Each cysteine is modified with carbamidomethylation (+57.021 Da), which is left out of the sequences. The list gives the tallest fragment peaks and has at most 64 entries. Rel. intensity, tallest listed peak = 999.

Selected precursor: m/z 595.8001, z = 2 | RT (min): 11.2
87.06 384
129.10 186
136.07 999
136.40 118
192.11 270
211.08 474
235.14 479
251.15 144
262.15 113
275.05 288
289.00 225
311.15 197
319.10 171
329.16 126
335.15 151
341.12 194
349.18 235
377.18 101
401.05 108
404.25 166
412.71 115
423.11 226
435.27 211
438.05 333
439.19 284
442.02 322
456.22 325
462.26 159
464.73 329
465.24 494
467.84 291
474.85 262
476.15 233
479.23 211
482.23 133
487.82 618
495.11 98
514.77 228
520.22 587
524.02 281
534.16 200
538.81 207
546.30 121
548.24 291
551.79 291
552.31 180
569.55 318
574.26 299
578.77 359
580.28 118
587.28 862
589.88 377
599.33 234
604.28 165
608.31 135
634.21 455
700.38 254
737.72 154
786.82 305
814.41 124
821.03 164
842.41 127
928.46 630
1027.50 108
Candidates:
  YVNNTHLSSR: 0.99
PTMs: none
Chemical formula: C50H79N17O17
Precursor mass error: +1.4 ppm
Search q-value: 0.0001
Order not shown by the fragments: Y1-V2, S9-R10
Fragment annotation: 136.07: Imm-Y, 587.28: precursor-NH3++, 928.46: y8, 235.14: a2, 87.06: Imm-N, 464.73: y8++, 456.22: b8-H2O++, 574.26: b5-H2O, 700.38: y6, 349.18: y3, 599.33: y5, 462.26: y4, 842.41: b7, 814.41: y7, 412.71: b7-H2O++, 262.15: y2, 377.18: b3

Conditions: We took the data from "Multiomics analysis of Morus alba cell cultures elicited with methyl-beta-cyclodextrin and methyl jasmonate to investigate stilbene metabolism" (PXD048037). The sample was taken from Morus alba. For digestion, trypsin was used. The peptide ions were fragmented by CID; the mass spectrometer was 6550 iFunnel Q-TOF LC/MS.